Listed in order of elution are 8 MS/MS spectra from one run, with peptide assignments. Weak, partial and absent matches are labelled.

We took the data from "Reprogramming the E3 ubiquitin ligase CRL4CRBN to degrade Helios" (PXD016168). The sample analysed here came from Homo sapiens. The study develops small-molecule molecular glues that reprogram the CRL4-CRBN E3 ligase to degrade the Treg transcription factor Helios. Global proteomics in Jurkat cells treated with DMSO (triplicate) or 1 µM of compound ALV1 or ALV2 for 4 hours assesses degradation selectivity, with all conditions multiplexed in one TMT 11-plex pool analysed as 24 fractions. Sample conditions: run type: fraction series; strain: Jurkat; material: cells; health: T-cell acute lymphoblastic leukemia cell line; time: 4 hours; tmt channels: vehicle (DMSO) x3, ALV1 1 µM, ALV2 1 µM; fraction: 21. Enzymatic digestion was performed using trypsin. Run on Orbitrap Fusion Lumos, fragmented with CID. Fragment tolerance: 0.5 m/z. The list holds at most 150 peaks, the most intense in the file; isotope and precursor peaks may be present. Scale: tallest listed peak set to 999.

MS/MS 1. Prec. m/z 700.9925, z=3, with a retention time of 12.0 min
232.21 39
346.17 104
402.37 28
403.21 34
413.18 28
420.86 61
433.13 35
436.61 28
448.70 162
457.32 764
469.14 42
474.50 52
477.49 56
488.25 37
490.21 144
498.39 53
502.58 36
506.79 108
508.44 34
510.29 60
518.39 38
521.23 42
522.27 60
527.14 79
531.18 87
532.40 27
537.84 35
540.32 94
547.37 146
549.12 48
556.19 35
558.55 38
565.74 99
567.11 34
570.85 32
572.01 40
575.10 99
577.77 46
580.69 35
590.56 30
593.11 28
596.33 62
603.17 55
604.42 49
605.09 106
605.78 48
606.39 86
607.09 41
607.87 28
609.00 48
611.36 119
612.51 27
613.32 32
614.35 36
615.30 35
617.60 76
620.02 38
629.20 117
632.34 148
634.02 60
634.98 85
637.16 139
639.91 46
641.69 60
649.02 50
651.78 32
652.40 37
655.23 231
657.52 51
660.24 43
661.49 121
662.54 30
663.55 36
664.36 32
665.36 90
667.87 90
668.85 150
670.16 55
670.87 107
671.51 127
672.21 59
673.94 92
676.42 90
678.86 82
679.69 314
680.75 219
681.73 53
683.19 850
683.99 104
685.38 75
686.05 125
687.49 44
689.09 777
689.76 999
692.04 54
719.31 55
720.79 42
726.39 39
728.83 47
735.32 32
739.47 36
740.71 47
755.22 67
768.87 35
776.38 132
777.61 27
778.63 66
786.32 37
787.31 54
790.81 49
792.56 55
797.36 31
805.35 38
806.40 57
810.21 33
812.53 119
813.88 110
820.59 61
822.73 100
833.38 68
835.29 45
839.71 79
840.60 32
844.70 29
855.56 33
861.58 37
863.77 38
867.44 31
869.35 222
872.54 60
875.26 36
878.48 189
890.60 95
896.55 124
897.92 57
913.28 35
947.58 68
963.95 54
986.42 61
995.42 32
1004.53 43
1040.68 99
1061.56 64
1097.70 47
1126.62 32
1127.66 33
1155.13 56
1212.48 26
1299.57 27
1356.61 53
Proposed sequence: unknown

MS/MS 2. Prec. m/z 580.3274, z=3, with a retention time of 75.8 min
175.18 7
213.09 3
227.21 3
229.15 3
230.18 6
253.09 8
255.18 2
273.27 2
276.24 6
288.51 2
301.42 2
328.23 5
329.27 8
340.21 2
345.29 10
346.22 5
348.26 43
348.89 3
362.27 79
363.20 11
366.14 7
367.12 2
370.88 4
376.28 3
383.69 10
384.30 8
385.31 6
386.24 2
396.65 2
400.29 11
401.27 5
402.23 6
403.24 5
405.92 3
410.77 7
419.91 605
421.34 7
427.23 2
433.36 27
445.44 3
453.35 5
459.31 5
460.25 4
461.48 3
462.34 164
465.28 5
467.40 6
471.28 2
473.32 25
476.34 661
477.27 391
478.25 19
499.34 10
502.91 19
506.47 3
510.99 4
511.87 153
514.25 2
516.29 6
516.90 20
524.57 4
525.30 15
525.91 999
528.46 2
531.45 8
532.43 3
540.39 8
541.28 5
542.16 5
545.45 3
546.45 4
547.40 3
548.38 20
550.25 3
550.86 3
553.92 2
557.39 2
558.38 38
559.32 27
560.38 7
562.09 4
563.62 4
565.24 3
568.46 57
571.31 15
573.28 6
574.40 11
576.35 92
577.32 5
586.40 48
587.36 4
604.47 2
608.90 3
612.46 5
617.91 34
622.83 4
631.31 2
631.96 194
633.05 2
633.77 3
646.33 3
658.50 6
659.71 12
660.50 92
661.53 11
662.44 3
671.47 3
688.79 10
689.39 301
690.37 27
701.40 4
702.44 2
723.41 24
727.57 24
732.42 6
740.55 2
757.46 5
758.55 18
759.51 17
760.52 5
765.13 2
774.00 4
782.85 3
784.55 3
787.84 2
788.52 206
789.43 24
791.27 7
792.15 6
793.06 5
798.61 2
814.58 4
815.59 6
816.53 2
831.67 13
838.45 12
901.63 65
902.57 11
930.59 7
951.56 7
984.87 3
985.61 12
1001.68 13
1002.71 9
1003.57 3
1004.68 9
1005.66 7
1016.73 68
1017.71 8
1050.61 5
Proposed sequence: [TMT6plex]-S[Formyl]QIHDIVLVGGSTR
Reliability: 0.90
Also possible: none
Fragment matches: 362.27 [b4++], 419.91 [b5++], 473.32 [b2], 476.34 [b6++], 477.27 [y5], 478.25 [y5 iso1], 516.90 [b7-H2O++], 525.91 [b7++], 576.35 [y6], 577.32 [y6 iso1], 586.40 [b3], 587.36 [b3 iso1], 631.96 [b9++], 660.50 [b10++], 689.39 [y7], 690.37 [y7 iso1], 723.41 [b4], 788.52 [y8], 789.43 [y8 iso1], 901.63 [y9], 902.57 [y9 iso1], 1016.73 [y10], 1017.71 [y10 iso1]

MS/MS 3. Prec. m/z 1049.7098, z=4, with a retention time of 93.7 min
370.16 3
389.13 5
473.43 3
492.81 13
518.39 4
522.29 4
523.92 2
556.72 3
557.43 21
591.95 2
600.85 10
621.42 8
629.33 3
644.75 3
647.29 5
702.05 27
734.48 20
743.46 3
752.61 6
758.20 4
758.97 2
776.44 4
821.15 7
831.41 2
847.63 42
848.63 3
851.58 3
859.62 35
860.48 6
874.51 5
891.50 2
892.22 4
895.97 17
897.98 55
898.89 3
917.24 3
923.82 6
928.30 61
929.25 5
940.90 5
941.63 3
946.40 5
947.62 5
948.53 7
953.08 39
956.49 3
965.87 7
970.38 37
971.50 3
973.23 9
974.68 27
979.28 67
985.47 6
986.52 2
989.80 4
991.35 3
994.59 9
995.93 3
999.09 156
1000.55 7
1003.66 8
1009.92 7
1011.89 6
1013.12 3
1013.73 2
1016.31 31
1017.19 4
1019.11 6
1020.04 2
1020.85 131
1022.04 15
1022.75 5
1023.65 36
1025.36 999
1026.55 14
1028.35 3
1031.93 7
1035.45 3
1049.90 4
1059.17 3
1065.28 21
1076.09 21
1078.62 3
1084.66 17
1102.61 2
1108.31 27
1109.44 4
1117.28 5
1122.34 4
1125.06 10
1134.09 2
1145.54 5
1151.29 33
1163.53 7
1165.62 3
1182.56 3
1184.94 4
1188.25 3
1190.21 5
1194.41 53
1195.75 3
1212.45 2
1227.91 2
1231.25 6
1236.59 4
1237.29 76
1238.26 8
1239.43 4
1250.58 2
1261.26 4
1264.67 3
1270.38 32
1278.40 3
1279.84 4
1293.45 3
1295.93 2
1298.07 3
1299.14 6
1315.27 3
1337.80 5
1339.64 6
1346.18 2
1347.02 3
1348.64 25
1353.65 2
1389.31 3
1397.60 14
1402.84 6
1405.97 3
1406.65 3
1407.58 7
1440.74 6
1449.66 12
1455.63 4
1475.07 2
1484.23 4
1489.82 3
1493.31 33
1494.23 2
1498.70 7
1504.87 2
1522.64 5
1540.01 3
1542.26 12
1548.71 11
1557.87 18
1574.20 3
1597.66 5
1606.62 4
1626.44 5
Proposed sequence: [TMT6plex]-EYVLLHESSDTSEIDRK[TMT6plex]DDEDEEEEEEVS[Phospho]DS
Reliability: 0.40
Also possible: [TMT6plex]-EYVLLHESSDTSEIDRK[TMT6plex]DDEDEEEEEEVSDS[Phospho] - 0.20; [TMT6plex]-EYVLLHESSDTS[Phospho]EIDRK[TMT6plex]DDEDEEEEEEVSDS - 0.15
Too few site-determining ions to place the modification firmly.
Fragment matches for the first candidate: 557.43 [b7++], 847.63 [b5], 848.63 [b5 iso1], 897.98 [b19+++], 974.68 [b15++], 979.28 [b21+++], 999.09 [y23+++], 1025.36 [precursor-H3PO4++++], 1076.09 [y16-H3PO4++], 1108.31 [b24+++], 1151.29 [b25+++], 1194.41 [b26+++], 1237.29 [b27+++], 1270.38 [b28+++], 1348.64 [y21-H3PO4++], 1493.31 [y24-H3PO4++]

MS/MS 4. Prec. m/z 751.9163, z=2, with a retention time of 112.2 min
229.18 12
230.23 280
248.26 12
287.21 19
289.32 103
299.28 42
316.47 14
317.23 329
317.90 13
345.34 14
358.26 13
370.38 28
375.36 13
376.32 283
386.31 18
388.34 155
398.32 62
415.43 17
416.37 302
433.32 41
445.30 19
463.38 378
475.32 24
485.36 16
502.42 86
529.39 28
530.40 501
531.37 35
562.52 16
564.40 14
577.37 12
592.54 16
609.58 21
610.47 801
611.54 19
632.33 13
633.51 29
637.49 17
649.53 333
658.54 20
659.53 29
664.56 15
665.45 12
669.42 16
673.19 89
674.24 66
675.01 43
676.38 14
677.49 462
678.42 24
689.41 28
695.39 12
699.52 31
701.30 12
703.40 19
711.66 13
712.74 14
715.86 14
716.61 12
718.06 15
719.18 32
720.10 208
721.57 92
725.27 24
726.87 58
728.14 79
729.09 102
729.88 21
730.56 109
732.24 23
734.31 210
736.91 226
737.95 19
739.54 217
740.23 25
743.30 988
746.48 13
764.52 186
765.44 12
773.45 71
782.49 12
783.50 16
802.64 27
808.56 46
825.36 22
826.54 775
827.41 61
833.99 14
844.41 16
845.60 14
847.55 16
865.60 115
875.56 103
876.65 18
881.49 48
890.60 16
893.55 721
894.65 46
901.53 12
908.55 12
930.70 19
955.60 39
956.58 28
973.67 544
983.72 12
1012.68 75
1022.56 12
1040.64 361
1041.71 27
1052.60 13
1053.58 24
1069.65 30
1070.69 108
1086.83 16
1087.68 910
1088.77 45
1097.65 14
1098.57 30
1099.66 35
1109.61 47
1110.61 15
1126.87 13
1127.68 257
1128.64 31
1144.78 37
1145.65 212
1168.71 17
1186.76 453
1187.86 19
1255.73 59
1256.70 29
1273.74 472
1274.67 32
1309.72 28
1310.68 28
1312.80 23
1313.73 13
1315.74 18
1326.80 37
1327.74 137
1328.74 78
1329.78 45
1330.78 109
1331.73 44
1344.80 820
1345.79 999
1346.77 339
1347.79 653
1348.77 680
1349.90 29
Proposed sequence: [TMT6plex]-SVNFSEFSK[TMT6plex]
Reliability: 0.99
Also possible: none
Fragment matches: 289.32 [a1], 317.23 [b1], 370.38 [y4++], 376.32 [y1], 388.34 [a2], 398.32 [b2-H2O], 416.37 [b2], 463.38 [y2], 502.42 [a3], 530.40 [b3], 531.37 [b3 iso1], 610.47 [y3], 611.54 [y3 iso1], 659.53 [b4-H2O], 677.49 [b4], 678.42 [b4 iso1], 721.57 [y4-H2O], 739.54 [y4], 743.30 [precursor-H2O++], 764.52 [b5], 765.44 [b5 iso1], 808.56 [y5-H2O], 826.54 [y5], 827.41 [y5 iso1], 875.56 [b6-H2O], 876.65 [b6-H2O iso1], 893.55 [b6], 894.65 [b6 iso1], 955.60 [y6-H2O], 973.67 [y6], 1040.64 [b7], 1041.71 [b7 iso1], 1069.65 [y7-H2O], 1070.69 [y7-NH3], 1087.68 [y7], 1088.77 [y7 iso1], 1099.66 [a8], 1109.61 [b8-H2O], 1127.68 [b8], 1128.64 [b8 iso1], 1186.76 [y8], 1187.86 [y8 iso1]

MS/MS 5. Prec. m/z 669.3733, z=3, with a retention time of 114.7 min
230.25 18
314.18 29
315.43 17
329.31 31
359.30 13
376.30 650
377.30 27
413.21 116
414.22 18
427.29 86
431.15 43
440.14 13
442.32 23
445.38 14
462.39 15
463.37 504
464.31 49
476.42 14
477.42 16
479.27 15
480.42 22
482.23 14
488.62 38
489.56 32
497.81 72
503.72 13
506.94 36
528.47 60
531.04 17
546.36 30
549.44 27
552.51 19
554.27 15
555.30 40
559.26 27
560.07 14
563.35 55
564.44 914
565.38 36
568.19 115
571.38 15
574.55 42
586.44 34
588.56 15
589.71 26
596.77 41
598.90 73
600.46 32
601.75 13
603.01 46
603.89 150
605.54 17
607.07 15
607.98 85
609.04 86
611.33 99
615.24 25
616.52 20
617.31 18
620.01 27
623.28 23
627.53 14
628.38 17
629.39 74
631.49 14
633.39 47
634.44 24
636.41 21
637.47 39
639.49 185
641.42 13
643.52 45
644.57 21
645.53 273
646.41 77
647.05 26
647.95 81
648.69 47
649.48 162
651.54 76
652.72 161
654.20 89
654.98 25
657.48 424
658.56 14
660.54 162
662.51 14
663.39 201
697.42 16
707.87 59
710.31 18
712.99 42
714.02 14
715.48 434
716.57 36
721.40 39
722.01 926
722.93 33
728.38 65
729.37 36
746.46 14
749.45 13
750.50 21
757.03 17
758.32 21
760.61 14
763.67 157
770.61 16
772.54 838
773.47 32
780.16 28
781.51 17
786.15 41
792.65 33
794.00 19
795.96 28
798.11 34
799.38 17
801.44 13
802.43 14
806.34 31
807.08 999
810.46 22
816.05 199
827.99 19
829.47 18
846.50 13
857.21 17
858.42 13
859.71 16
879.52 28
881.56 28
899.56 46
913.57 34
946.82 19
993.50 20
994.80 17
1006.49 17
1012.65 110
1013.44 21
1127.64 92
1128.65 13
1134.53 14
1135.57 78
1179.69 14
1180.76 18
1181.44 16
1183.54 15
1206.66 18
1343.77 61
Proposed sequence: [TMT6plex]-VLGSEPSLDSEVTSK[TMT6plex]
Reliability: 0.99
Also possible: none
Fragment matches: 329.31 [b1], 376.30 [y1], 377.30 [y1 iso1], 442.32 [b2], 463.37 [y2], 464.31 [y2 iso1], 506.94 [b8++], 546.36 [y3-H2O], 564.44 [y3], 565.38 [y3 iso1], 586.44 [b4], 607.98 [b10++], 645.53 [y4-H2O], 715.48 [b5], 716.57 [b5 iso1], 722.01 [b12++], 763.67 [b13-H2O++], 772.54 [b13++], 792.65 [y5], 807.08 [b14-H2O++], 816.05 [b14++], 879.52 [y6], 881.56 [b7-H2O], 899.56 [b7], 1012.65 [b8], 1127.64 [b9], 1128.65 [b9 iso1], 1343.77 [b11]

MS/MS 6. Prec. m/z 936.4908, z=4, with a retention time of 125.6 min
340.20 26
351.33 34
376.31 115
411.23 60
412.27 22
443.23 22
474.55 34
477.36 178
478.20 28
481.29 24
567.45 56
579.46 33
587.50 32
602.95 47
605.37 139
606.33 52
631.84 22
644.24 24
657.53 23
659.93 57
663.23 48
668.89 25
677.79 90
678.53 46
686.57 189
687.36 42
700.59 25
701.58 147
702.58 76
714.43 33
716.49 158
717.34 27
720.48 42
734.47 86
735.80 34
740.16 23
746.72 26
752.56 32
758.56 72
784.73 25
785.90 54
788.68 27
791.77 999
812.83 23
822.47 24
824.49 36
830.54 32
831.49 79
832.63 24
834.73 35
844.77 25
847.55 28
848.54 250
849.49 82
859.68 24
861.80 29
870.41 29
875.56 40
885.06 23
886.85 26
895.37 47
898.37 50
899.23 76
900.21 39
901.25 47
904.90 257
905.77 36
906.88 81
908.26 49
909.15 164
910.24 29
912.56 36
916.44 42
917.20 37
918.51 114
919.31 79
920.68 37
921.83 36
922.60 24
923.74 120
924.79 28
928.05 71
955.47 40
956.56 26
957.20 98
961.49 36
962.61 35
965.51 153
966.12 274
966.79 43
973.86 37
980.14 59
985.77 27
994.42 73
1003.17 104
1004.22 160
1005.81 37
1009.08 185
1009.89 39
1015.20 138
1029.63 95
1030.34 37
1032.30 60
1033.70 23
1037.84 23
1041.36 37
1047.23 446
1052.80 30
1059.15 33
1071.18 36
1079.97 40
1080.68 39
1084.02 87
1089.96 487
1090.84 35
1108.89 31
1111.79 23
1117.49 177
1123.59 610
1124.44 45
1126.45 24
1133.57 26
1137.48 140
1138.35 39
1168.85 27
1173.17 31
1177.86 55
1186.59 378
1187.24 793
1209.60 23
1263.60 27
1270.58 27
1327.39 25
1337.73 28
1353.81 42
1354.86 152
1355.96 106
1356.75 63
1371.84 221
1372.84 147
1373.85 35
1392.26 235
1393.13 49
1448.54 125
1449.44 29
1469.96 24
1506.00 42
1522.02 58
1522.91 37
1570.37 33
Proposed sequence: [TMT6plex]-HTHVQDGEAGGIT[Formyl]QQIGATNVPLEAINEQTK[TMT6plex]
Reliability: 0.80
Also possible: [TMT6plex]-HTHVQDGEAGGITQQIGAT[Formyl]NVPLEAINEQTK[TMT6plex] - 0.05
Too few site-determining ions to place the modification firmly.
Fragment matches for the first candidate: 376.31 [y1], 477.36 [y2], 478.20 [y2 iso1], 605.37 [y3 or b3], 716.49 [y4-H2O or b12++], 734.47 [y4], 791.77 [b21+++], 848.54 [y5], 849.49 [y5 iso1], 909.15 [b15++], 961.49 [y6], 965.51 [b16++], 1004.22 [b27+++], 1029.63 [b18++], 1047.23 [b28+++], 1089.96 [b29+++], 1123.59 [b30+++], 1133.57 [b8], 1137.48 [b20++], 1186.59 [b21++ or b9-H2O], 1353.81 [y10-H2O], 1354.86 [y10-NH3], 1355.96 [y10-NH3 iso1], 1371.84 [y10], 1372.84 [y10 iso1], 1448.54 [b26++]

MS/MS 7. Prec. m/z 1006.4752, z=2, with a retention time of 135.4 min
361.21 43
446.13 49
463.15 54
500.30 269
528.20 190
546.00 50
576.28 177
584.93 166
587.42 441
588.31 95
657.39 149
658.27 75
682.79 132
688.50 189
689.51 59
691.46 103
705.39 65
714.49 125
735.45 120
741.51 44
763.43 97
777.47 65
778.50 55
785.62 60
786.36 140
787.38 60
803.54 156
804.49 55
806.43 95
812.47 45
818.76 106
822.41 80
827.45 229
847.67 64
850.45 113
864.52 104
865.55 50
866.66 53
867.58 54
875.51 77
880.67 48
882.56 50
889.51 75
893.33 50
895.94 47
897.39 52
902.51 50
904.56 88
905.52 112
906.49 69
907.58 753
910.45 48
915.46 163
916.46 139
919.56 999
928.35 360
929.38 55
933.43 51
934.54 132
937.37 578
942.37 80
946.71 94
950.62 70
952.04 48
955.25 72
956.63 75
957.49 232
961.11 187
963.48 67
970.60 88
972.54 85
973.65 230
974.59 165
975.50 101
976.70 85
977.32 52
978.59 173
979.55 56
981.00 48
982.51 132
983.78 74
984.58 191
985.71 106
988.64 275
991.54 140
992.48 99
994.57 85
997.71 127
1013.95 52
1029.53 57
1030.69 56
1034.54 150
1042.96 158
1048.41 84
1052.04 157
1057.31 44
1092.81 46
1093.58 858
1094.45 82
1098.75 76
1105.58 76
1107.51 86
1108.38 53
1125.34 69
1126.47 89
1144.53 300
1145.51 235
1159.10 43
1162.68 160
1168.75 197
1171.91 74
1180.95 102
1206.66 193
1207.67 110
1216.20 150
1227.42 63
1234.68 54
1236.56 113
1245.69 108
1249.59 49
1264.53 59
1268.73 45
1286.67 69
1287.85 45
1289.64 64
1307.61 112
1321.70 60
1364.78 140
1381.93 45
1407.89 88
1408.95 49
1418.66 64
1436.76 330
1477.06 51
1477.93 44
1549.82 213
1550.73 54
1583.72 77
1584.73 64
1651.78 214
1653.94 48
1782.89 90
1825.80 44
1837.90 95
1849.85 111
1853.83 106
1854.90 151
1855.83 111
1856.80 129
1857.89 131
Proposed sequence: [TMT6plex]-MTN[Ammonia-loss]GFSGADLTEIC[Carbamidomethyl]QR
Reliability: 0.70
Also possible: none
Fragment matches: 361.21 [b1], 463.15 [y3], 576.28 [y4], 705.39 [y5], 735.45 [a5], 763.43 [b5], 806.43 [y6], 822.41 [a6], 850.45 [b6], 889.51 [b7-H2O], 902.51 [y7-NH3], 907.58 [b7], 919.56 [y7], 978.59 [b8], 979.55 [b8 iso1], 997.71 [precursor-H2O++], 1034.54 [y8], 1093.58 [b9], 1094.45 [b9 iso1], 1105.58 [y9], 1162.68 [y10], 1206.66 [b10], 1207.67 [b10 iso1], 1249.59 [y11], 1289.64 [b11-H2O], 1307.61 [b11], 1418.66 [b12-H2O], 1436.76 [b12], 1549.82 [b13], 1651.78 [y15], 1837.90 [b15]

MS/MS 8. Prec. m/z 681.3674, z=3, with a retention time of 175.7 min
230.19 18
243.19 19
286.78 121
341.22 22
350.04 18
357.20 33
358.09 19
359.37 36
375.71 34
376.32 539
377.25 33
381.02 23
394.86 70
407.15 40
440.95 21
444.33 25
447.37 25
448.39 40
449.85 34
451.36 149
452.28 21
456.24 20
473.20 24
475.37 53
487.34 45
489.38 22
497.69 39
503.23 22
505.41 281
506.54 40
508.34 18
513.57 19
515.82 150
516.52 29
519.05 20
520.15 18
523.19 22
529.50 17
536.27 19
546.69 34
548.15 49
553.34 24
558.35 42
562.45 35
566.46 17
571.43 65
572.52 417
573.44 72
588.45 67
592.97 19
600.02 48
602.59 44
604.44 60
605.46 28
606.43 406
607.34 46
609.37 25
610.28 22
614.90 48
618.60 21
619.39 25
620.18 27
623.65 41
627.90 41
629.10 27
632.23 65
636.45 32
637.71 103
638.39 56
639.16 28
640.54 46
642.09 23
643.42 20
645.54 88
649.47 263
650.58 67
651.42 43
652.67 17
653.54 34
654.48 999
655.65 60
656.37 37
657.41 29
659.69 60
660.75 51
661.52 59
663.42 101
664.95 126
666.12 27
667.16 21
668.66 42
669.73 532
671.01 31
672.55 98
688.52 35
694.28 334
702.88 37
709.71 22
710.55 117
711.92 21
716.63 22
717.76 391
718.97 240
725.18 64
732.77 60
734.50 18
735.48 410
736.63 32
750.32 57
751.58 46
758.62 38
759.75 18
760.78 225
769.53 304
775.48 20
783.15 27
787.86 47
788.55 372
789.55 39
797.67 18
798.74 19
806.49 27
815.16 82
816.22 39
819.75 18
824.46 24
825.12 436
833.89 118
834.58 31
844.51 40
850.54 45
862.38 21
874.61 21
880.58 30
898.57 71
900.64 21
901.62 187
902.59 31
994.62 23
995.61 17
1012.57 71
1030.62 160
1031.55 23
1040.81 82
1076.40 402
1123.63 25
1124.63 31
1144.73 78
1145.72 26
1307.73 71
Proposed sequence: [TMT6plex]-TIC[Carbamidomethyl]AILENYQ[Deamidated]TEK[TMT6plex]
Reliability: 0.99
Also possible: none
Fragment matches: 376.32 [y1], 377.25 [y1 iso1], 444.33 [b2], 451.36 [b6++], 487.34 [y2-H2O], 505.41 [y2], 506.54 [y2 iso1], 515.82 [b7++], 588.45 [y3-H2O], 604.44 [b3], 605.46 [b3 iso1], 606.43 [y3], 607.34 [y3 iso1], 627.90 [y8++], 645.54 [b9-H2O++], 654.48 [b9++], 735.48 [y4], 736.63 [y4 iso1], 769.53 [b11++], 788.55 [b5], 789.55 [b5 iso1], 825.12 [b12-H2O++], 833.89 [b12++], 898.57 [y5], 901.62 [b6], 902.59 [b6 iso1], 1012.57 [y6], 1030.62 [b7], 1031.55 [b7 iso1], 1144.73 [b8], 1145.72 [b8 iso1], 1307.73 [b9]